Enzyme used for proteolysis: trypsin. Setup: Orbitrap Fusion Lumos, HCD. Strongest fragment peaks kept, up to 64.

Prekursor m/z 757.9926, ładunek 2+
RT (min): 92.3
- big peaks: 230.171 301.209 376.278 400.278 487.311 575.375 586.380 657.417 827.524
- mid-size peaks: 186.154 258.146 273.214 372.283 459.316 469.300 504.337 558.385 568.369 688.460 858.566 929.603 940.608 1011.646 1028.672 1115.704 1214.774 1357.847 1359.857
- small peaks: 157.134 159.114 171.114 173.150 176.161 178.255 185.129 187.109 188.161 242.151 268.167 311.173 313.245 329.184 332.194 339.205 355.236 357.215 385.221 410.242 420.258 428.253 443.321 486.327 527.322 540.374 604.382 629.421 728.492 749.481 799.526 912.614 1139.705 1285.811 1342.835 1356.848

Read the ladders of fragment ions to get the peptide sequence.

Precursor (2+) at m/z 757.9926: neutral mass 1513.971 Da.

y series, C-terminal residue first, counted from water plus a proton (19.018):
y1 376.278: +357.260 = K(+229.16)
y2 504.337: +128.059 = Q
y3 575.375: +71.038 = A
y4 688.460: +113.085 = L/I
y6 858.566: +170.106 = a gap that fits A + V, or G + L/I (order open)
y7 929.603: +71.037 = A
y8 1028.672: +99.069 = V
y9 1115.704: +87.032 = S
y10 1214.774: +99.070 = V
Spacing between the final y ion and MH+: 300.20 = A with the terminal +229.16

b series, N-terminal end first, starting from the mass of a proton (1.007):
b1 301.209: +300.202 = A with the terminal +229.16
b2 400.278: +99.069 = V
b3 487.311: +87.033 = S
b4 586.380: +99.069 = V
b5 657.417: +71.037 = A
b7 827.524: +170.107 = a gap that fits A + V, or G + L/I (order open)
b8 940.608: +113.084 = L/I
b9 1011.646: +71.038 = A
b10 1139.705: +128.059 = Q
(MH+ - H2O) less the final b ion: 357.26 = K(+229.16)

Reading, N- to C-terminus: [TMT6plex]-AVSVA[170.107 Da]LAQK[TMT6plex] (unresolved stretches are given as masses). L = Leu or Ile.

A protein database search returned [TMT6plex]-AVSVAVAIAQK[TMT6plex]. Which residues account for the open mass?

- VA: calculated 170.106, observed 170.107
Whole peptide: calculated 1513.960 Da, measured 1513.971.

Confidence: firm
Assigned peaks:
  157.134 internal-AI-CO
  159.114 internal-VS-CO
  171.114 internal-VA
  185.129 internal-AI
  187.109 internal-VS
  230.171 tag ion
  242.151 internal-AVA
  258.146 internal-SVA
  273.214 a1
  301.209 b1
  355.236 internal-AVAI
  357.215 internal-VSVA
  372.283 a2
  376.278 y1
  400.278 b2
  459.316 a3
  469.300 b3-H2O
  486.327 y2-H2O
  487.311 b3
  504.337 y2
  558.385 a4
  568.369 b4-H2O
  575.375 y3
  586.380 b4
  629.421 a5
  657.417 b5
  688.460 y4
  749.481 precursor-NH3++
  799.526 a7
  827.524 b7
  858.566 y6
  912.614 a8
  929.603 y7
  940.608 b8
  1011.646 b9
  1028.672 y8
  1115.704 y9
  1139.705 b10
  1214.774 y10